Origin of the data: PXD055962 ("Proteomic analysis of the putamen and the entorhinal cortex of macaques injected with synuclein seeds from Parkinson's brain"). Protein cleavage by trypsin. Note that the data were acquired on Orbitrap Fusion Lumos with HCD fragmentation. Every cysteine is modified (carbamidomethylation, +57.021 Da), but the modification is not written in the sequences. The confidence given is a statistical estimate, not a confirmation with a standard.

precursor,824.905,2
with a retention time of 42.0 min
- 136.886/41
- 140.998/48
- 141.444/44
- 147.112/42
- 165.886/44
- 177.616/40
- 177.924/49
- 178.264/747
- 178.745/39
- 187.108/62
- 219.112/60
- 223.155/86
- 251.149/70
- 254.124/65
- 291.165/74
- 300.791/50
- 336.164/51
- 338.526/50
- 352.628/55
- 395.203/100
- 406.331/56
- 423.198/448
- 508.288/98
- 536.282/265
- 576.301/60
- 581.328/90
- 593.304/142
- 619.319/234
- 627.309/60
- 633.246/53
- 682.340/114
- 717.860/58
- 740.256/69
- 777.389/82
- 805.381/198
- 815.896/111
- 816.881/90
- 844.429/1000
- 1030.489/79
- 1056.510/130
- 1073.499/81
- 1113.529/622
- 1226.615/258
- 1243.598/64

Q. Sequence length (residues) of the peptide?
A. Residue count: 15.

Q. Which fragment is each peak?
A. 619.319 (y(5)); 844.429 (y(7)); 1056.510 (y(9)); 1113.529 (y(10)); 1226.615 (y(11)); 682.340 (y(12)^2); 717.860 (y(13)^2); 423.198 (b(4)); 536.282 (b(5)); 593.304 (b(6)); 805.381 (b(8)); 1030.489 (b(10)); 187.108 (a(2)); 395.203 (a(4)); 508.288 (a(5)); 777.389 (a(8)); 815.896 (p-H2O^2); 223.155 (int HL-CO); 251.149 (int HL)

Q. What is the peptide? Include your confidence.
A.
1) DVAHLGPDPQPPYSR - 0.99

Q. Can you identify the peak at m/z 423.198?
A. The ion b(4) accounts for m/z 423.198: the first 4 residues (DVAH), charge 1+.

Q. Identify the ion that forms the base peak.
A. Ion y(7) is the peak at m/z 844.429: the last 7 residues (PQPPYSR), charge 1+.

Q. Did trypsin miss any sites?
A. Missed cleavages: none.

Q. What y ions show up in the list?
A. y5, y7, y9, y10, y11, y12 and y13.